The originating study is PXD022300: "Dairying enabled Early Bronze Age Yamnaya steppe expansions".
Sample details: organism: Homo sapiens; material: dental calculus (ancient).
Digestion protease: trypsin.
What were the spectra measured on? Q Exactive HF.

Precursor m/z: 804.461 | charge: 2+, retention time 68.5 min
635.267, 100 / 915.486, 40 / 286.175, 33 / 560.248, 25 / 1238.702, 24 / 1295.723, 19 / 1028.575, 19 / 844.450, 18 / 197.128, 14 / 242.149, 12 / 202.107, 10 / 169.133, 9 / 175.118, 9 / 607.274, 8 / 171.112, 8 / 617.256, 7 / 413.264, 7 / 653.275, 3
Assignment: VAAAGPLLAAELDALGR - 0.99
Mods: none; Explained intensity: 41%; Backbone bonds with an ion: 8 of 16; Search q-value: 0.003; Precursor neutral mass: 1606.907 Da; Residues the ladder does not order: V1-A2, P6-L7, A10-G16
Fragment assignments: 171.112 is b_2 | 175.118 is y_1 | 242.149 is b_3 | 844.450 is y_8 | 915.486 is y_9 | 1028.575 is y_10 | 1238.702 is y_12 | 1295.723 is y_13